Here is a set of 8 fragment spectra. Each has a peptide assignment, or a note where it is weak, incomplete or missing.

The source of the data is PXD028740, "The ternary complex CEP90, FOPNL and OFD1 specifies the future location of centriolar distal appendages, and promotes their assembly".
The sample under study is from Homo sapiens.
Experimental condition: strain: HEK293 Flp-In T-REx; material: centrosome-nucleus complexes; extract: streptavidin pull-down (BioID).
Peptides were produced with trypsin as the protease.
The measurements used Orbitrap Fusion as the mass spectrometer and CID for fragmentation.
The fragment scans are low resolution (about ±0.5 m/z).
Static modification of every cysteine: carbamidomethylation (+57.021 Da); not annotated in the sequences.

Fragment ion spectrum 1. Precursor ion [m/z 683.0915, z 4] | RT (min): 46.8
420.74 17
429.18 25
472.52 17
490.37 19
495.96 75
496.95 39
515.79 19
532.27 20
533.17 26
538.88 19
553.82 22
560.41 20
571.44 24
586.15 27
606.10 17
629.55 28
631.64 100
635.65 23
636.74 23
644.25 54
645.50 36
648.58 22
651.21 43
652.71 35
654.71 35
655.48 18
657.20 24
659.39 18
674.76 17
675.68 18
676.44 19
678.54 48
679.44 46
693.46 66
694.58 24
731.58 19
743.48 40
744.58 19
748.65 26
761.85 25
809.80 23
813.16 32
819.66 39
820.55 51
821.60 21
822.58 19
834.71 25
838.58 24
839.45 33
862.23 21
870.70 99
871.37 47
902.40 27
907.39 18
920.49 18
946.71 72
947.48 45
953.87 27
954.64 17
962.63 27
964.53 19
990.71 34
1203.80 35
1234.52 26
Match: KQKPQEVPQEN[Deamidated]GMEDPSISFSKPK [fair, 80%]
Peak labels:
420.74 17 unknown
429.18 25 unknown
472.52 17 unknown
490.37 19 unknown
495.96 75 y9^2+
496.95 39 unknown
515.79 19 unknown
532.27 20 b9^2+
533.17 26 unknown
538.88 19 unknown
553.82 22 unknown
560.41 20 unknown
571.44 24 unknown
586.15 27 unknown
606.10 17 unknown
629.55 28 unknown
631.64 100 y17^3+
635.65 23 unknown
636.74 23 unknown
644.25 54 unknown
645.50 36 unknown
648.58 22 unknown
651.21 43 unknown
652.71 35 unknown
654.71 35 b11^2+
655.48 18 unknown
657.20 24 unknown
659.39 18 unknown
674.76 17 unknown
675.68 18 unknown
676.44 19 y6-NH3
678.54 48 unknown
679.44 46 unknown
693.46 66 y6
694.58 24 y6 M+1
731.58 19 unknown
743.48 40 unknown
744.58 19 unknown
748.65 26 b13^2+
761.85 25 unknown
809.80 23 unknown
813.16 32 b14^2+
819.66 39 unknown
820.55 51 unknown
821.60 21 unknown
822.58 19 unknown
834.71 25 unknown
838.58 24 b7
839.45 33 unknown
862.23 21 unknown
870.70 99 b15^2+
871.37 47 unknown
902.40 27 unknown
907.39 18 unknown
920.49 18 unknown
946.71 72 y17^2+
947.48 45 unknown
953.87 27 unknown
954.64 17 unknown
962.63 27 b17^2+
964.53 19 unknown
990.71 34 y9
1203.80 35 unknown
1234.52 26 y11

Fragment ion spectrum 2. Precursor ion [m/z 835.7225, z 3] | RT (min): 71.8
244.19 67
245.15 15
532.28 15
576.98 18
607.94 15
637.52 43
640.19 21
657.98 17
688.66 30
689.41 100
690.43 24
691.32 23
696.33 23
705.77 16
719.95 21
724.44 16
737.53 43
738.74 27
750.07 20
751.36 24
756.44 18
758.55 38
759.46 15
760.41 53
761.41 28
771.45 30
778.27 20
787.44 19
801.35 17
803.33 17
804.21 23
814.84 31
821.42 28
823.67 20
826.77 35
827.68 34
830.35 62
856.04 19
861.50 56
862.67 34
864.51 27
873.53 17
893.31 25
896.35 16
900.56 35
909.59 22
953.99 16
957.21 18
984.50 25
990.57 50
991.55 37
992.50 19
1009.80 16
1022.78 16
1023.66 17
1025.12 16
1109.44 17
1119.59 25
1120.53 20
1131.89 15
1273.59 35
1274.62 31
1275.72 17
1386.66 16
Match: SFSKEELM[Dioxidation]SSDLEETAGSTSIPK [tentative, 40%]
Peak labels:
244.19 67 y2
245.15 15 unknown
532.28 15 unknown
576.98 18 unknown
607.94 15 y12-H2O^2+
637.52 43 b11^2+
640.19 21 unknown
657.98 17 unknown
688.66 30 unknown
689.41 100 y7
690.43 24 y7 M+1
691.32 23 unknown
696.33 23 unknown
705.77 16 unknown
719.95 21 unknown
724.44 16 unknown
737.53 43 unknown
738.74 27 unknown
750.07 20 unknown
751.36 24 unknown
756.44 18 unknown
758.55 38 b13^2+
759.46 15 unknown
760.41 53 y8
761.41 28 unknown
771.45 30 unknown
778.27 20 unknown
787.44 19 unknown
801.35 17 unknown
803.33 17 b7-H2O
804.21 23 unknown
814.84 31 unknown
821.42 28 b7
823.67 20 unknown
826.77 35 unknown
827.68 34 unknown
830.35 62 unknown
856.04 19 unknown
861.50 56 y9
862.67 34 y9 M+1
864.51 27 b15-H2O^2+
873.53 17 b15^2+
893.31 25 unknown
896.35 16 unknown
900.56 35 unknown
909.59 22 unknown
953.99 16 unknown
957.21 18 unknown
984.50 25 b8
990.57 50 y10
991.55 37 y10 M+1
992.50 19 unknown
1009.80 16 unknown
1022.78 16 unknown
1023.66 17 unknown
1025.12 16 unknown
1109.44 17 unknown
1119.59 25 y11
1120.53 20 y11 M+1
1131.89 15 b21^2+
1273.59 35 b11
1274.62 31 b11 M+1
1275.72 17 unknown
1386.66 16 b12

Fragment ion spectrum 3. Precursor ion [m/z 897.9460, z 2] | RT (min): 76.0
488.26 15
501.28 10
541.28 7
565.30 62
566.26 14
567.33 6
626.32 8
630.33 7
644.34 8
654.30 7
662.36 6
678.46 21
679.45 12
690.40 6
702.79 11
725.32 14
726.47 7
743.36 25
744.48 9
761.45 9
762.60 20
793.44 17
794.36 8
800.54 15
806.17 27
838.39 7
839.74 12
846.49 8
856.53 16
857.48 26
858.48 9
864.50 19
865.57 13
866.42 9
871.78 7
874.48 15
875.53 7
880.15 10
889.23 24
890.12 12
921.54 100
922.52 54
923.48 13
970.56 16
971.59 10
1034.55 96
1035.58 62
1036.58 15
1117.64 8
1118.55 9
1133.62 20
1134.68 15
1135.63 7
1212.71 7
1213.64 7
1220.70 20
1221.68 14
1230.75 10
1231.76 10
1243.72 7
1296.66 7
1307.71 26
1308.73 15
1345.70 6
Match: LASTN[Deamidated]SSVLGADLPSSM[Oxidation]K [good, 95%]
Taxon: Homo sapiens; Order not fixed by the main ion series: L1-A2, T4-N5, P14-K18
Peak labels:
488.26 15 b5
501.28 10 unknown
541.28 7 unknown
565.30 62 y5
566.26 14 y5 M+1
567.33 6 unknown
626.32 8 unknown
630.33 7 unknown
644.34 8 b7-H2O
654.30 7 y13^2+
662.36 6 b7
678.46 21 y6
679.45 12 y6 M+1
690.40 6 unknown
702.79 11 unknown
725.32 14 unknown
726.47 7 unknown
743.36 25 b8-H2O
744.48 9 unknown
761.45 9 b8
762.60 20 y15^2+
793.44 17 y7
794.36 8 y7 M+1
800.54 15 unknown
806.17 27 y16^2+
838.39 7 unknown
839.74 12 unknown
846.49 8 unknown
856.53 16 b9-H2O
857.48 26 b9-NH3
858.48 9 b9-NH3 M+1
864.50 19 y8
865.57 13 y8 M+1
866.42 9 unknown
871.78 7 unknown
874.48 15 b9
875.53 7 b9 M+1
880.15 10 unknown
889.23 24 parent-H2O^2+
890.12 12 unknown
921.54 100 y9
922.52 54 y9 M+1
923.48 13 unknown
970.56 16 unknown
971.59 10 unknown
1034.55 96 y10
1035.58 62 y10 M+1
1036.58 15 unknown
1117.64 8 b12
1118.55 9 unknown
1133.62 20 y11
1134.68 15 y11 M+1
1135.63 7 unknown
1212.71 7 b13-H2O
1213.64 7 b13-NH3
1220.70 20 y12
1221.68 14 y12 M+1
1230.75 10 b13
1231.76 10 unknown
1243.72 7 unknown
1296.66 7 unknown
1307.71 26 y13
1308.73 15 y13 M+1
1345.70 6 unknown

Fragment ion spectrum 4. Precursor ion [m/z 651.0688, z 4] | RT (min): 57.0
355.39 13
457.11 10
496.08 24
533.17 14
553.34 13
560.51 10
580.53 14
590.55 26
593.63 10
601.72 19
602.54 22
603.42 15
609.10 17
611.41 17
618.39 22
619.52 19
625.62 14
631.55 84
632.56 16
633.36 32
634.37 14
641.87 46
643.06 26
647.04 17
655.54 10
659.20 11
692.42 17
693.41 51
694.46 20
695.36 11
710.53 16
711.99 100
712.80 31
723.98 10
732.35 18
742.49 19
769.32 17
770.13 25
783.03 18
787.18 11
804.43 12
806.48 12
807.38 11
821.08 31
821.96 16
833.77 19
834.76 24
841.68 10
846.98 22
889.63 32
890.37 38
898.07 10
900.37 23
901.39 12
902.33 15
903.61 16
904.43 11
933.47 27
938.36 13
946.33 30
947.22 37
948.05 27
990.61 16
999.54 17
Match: QKPQEVPQEN[Deamidated]GMEDPSISFSKPK [good, 95%]
Taxon: Homo sapiens; Order not fixed by the main ion series: Q1-E5, Q8-E9, G11-D14, P15-I17, S18-K23
Peak labels:
355.39 13 unknown
457.11 10 unknown
496.08 24 unknown
533.17 14 unknown
553.34 13 unknown
560.51 10 unknown
580.53 14 unknown
590.55 26 b10^2+
593.63 10 unknown
601.72 19 unknown
602.54 22 unknown
603.42 15 unknown
609.10 17 unknown
611.41 17 b5
618.39 22 unknown
619.52 19 unknown
625.62 14 unknown
631.55 84 y17^3+
632.56 16 unknown
633.36 32 unknown
634.37 14 unknown
641.87 46 unknown
643.06 26 unknown
647.04 17 unknown
655.54 10 unknown
659.20 11 unknown
692.42 17 b6-H2O
693.41 51 y6
694.46 20 y6 M+1
695.36 11 unknown
710.53 16 b6
711.99 100 y13^2+
712.80 31 unknown
723.98 10 unknown
732.35 18 unknown
742.49 19 unknown
769.32 17 y14^2+
770.13 25 unknown
783.03 18 unknown
787.18 11 unknown
804.43 12 unknown
806.48 12 y7 or b14^2+
807.38 11 unknown
821.08 31 unknown
821.96 16 unknown
833.77 19 unknown
834.76 24 unknown
841.68 10 unknown
846.98 22 unknown
889.63 32 unknown
890.37 38 unknown
898.07 10 y16^2+
900.37 23 unknown
901.39 12 unknown
902.33 15 unknown
903.61 16 unknown
904.43 11 unknown
933.47 27 unknown
938.36 13 unknown
946.33 30 y17^2+
947.22 37 unknown
948.05 27 unknown
990.61 16 y9
999.54 17 unknown

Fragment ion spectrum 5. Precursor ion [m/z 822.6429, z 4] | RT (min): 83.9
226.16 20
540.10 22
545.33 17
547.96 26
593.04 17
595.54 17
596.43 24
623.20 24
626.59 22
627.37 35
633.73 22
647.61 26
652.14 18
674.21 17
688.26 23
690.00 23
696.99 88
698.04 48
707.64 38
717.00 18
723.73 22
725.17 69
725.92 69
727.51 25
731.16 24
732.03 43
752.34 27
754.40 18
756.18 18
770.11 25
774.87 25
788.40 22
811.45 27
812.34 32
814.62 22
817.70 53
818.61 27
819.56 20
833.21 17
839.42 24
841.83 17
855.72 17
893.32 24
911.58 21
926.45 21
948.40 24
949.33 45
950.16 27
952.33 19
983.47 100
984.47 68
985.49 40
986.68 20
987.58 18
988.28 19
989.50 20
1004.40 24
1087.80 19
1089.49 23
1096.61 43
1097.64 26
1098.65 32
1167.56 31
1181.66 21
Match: VMSNLVEHN[Deamidated]GVLESEAGQPQALGSSGTCSSLK [fair, 75%]; VMSN[Deamidated]LVEHNGVLESEAGQPQALGSSGTCSSLK [speculative, 5%]
Peak labels (top candidate):
226.16 20 unknown
540.10 22 unknown
545.33 17 b5
547.96 26 unknown
593.04 17 unknown
595.54 17 unknown
596.43 24 unknown
623.20 24 unknown
626.59 22 unknown
627.37 35 b6-NH3
633.73 22 unknown
647.61 26 unknown
652.14 18 unknown
674.21 17 unknown
688.26 23 unknown
690.00 23 unknown
696.99 88 y14^2+
698.04 48 unknown
707.64 38 unknown
717.00 18 unknown
723.73 22 unknown
725.17 69 unknown
725.92 69 unknown
727.51 25 unknown
731.16 24 unknown
732.03 43 unknown
752.34 27 y7
754.40 18 unknown
756.18 18 unknown
770.11 25 unknown
774.87 25 unknown
788.40 22 unknown
811.45 27 unknown
812.34 32 unknown
814.62 22 unknown
817.70 53 unknown
818.61 27 unknown
819.56 20 unknown
833.21 17 unknown
839.42 24 y8
841.83 17 unknown
855.72 17 unknown
893.32 24 unknown
911.58 21 unknown
926.45 21 y9
948.40 24 b18^2+
949.33 45 unknown
950.16 27 unknown
952.33 19 unknown
983.47 100 y10
984.47 68 y10 M+1
985.49 40 unknown
986.68 20 unknown
987.58 18 unknown
988.28 19 unknown
989.50 20 unknown
1004.40 24 unknown
1087.80 19 unknown
1089.49 23 unknown
1096.61 43 y11 or b21^2+
1097.64 26 unknown
1098.65 32 unknown
1167.56 31 y12
1181.66 21 b11 or b23^2+

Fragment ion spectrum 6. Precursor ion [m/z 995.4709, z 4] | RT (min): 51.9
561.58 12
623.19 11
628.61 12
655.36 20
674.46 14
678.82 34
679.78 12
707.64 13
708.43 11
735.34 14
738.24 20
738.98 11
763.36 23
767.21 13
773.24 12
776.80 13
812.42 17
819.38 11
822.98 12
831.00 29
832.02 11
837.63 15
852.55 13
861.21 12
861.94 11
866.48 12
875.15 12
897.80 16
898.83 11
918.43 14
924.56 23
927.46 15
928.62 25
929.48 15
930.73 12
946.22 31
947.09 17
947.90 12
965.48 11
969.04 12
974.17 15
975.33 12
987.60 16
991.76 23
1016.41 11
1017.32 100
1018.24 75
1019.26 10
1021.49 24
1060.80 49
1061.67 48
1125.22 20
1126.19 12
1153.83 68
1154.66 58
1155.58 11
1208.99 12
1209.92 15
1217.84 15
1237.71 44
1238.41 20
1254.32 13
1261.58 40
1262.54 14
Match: VVAPVESHVPESNQAQGESPAAN[Deamidated]EGTTVQHPEAPQEEK [speculative, 25%]; VVAPVESHVPESNQAQGESPAANEGTTVQ[Deamidated]HPEAPQEEK [speculative, 20%]; VVAPVESHVPESN[Deamidated]QAQGESPAANEGTTVQHPEAPQEEK [speculative, 20%]; VVAPVESHVPESNQAQGESPAANEGTTVQHPEAPQ[Deamidated]EEK [speculative, 10%]
Peak labels (top candidate):
561.58 12 unknown
623.19 11 unknown
628.61 12 unknown
655.36 20 unknown
674.46 14 unknown
678.82 34 y19^3+
679.78 12 unknown
707.64 13 unknown
708.43 11 unknown
735.34 14 unknown
738.24 20 unknown
738.98 11 unknown
763.36 23 unknown
767.21 13 unknown
773.24 12 unknown
776.80 13 unknown
812.42 17 y7-H2O or y23^3+
819.38 11 b8
822.98 12 unknown
831.00 29 unknown
832.02 11 unknown
837.63 15 unknown
852.55 13 unknown
861.21 12 unknown
861.94 11 unknown
866.48 12 unknown
875.15 12 unknown
897.80 16 unknown
898.83 11 unknown
918.43 14 b9
924.56 23 unknown
927.46 15 y8
928.62 25 unknown
929.48 15 unknown
930.73 12 unknown
946.22 31 y27^3+
947.09 17 unknown
947.90 12 unknown
965.48 11 unknown
969.04 12 unknown
974.17 15 unknown
975.33 12 unknown
987.60 16 unknown
991.76 23 unknown
1016.41 11 unknown
1017.32 100 y19^2+
1018.24 75 unknown
1019.26 10 unknown
1021.49 24 unknown
1060.80 49 y20^2+
1061.67 48 unknown
1125.22 20 unknown
1126.19 12 unknown
1153.83 68 y22^2+
1154.66 58 unknown
1155.58 11 unknown
1208.99 12 unknown
1209.92 15 unknown
1217.84 15 unknown
1237.71 44 y35^3+
1238.41 20 unknown
1254.32 13 unknown
1261.58 40 unknown
1262.54 14 unknown

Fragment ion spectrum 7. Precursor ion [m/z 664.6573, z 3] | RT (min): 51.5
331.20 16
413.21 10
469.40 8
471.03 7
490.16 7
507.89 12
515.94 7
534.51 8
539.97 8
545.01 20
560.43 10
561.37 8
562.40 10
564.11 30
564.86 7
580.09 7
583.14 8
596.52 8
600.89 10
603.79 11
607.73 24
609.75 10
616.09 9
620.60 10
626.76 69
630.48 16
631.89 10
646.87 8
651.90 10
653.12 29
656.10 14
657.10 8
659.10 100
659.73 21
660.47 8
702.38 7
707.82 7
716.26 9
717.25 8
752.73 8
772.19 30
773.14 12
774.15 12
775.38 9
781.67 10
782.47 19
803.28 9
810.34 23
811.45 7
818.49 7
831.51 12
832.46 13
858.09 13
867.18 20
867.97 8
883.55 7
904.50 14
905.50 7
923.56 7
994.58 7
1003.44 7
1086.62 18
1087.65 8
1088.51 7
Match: N[Deamidated]GSDDQDKKVETLMVPSK [good, 85%]; NGSDDQ[Deamidated]DKKVETLMVPSK [speculative, 15%]
Taxon: Homo sapiens; Order not fixed by the main ion series: G2-S3, Q6-D7, L13-V15, P16-S17
Peak labels (top candidate):
331.20 16 y3
413.21 10 y4-NH3
469.40 8 unknown
471.03 7 unknown
490.16 7 b5
507.89 12 unknown
515.94 7 unknown
534.51 8 unknown
539.97 8 unknown
545.01 20 b10^2+
560.43 10 unknown
561.37 8 unknown
562.40 10 unknown
564.11 30 unknown
564.86 7 unknown
580.09 7 unknown
583.14 8 unknown
596.52 8 unknown
600.89 10 unknown
603.79 11 unknown
607.73 24 unknown
609.75 10 b11^2+
616.09 9 unknown
620.60 10 unknown
626.76 69 y17^3+
630.48 16 y11^2+
631.89 10 unknown
646.87 8 unknown
651.90 10 unknown
653.12 29 unknown
656.10 14 unknown
657.10 8 unknown
659.10 100 unknown
659.73 21 b12^2+
660.47 8 unknown
702.38 7 unknown
707.82 7 unknown
716.26 9 b13^2+ or b7-NH3
717.25 8 unknown
752.73 8 unknown
772.19 30 unknown
773.14 12 unknown
774.15 12 unknown
775.38 9 unknown
781.67 10 unknown
782.47 19 unknown
803.28 9 unknown
810.34 23 unknown
811.45 7 unknown
818.49 7 unknown
831.51 12 b15^2+
832.46 13 unknown
858.09 13 unknown
867.18 20 y15^2+
867.97 8 unknown
883.55 7 unknown
904.50 14 y8
905.50 7 y8 M+1
923.56 7 b17^2+
994.58 7 unknown
1003.44 7 y9
1086.62 18 unknown
1087.65 8 unknown
1088.51 7 unknown

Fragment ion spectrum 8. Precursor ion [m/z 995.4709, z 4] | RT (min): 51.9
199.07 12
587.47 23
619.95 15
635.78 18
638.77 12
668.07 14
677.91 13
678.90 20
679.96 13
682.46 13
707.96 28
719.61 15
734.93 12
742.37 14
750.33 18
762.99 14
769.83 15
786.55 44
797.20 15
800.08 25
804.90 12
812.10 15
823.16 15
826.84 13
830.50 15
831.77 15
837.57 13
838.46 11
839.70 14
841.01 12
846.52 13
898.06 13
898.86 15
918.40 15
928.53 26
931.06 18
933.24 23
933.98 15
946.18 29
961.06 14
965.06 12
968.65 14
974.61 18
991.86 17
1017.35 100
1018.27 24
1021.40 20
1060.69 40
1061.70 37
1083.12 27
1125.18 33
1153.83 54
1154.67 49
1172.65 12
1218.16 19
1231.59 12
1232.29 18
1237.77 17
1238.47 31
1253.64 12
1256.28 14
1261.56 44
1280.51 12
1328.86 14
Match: VVAPVESHVPESNQAQGESPAANEGTTVQHPEAPQ[Deamidated]EEK [tentative, 55%]; VVAPVESHVPESNQAQGESPAANEGTTVQ[Deamidated]HPEAPQEEK [speculative, 15%]; VVAPVESHVPESNQAQGESPAAN[Deamidated]EGTTVQHPEAPQEEK [speculative, 5%]
Peak labels (top candidate):
199.07 12 b2
587.47 23 unknown
619.95 15 unknown
635.78 18 unknown
638.77 12 unknown
668.07 14 unknown
677.91 13 unknown
678.90 20 y19^3+
679.96 13 unknown
682.46 13 b7
707.96 28 y20^3+
719.61 15 unknown
734.93 12 unknown
742.37 14 unknown
750.33 18 unknown
762.99 14 unknown
769.83 15 y22^3+
786.55 44 unknown
797.20 15 unknown
800.08 25 unknown
804.90 12 unknown
812.10 15 unknown
823.16 15 unknown
826.84 13 unknown
830.50 15 unknown
831.77 15 unknown
837.57 13 unknown
838.46 11 unknown
839.70 14 unknown
841.01 12 y15^2+
846.52 13 unknown
898.06 13 y16^2+
898.86 15 unknown
918.40 15 b9
928.53 26 y8
931.06 18 unknown
933.24 23 unknown
933.98 15 unknown
946.18 29 unknown
961.06 14 unknown
965.06 12 unknown
968.65 14 unknown
974.61 18 unknown
991.86 17 unknown
1017.35 100 y19^2+
1018.27 24 unknown
1021.40 20 unknown
1060.69 40 y20^2+
1061.70 37 unknown
1083.12 27 unknown
1125.18 33 y21^2+
1153.83 54 y22^2+
1154.67 49 unknown
1172.65 12 unknown
1218.16 19 y23^2+
1231.59 12 b12
1232.29 18 unknown
1237.77 17 unknown
1238.47 31 unknown
1253.64 12 y24^2+
1256.28 14 unknown
1261.56 44 unknown
1280.51 12 unknown
1328.86 14 unknown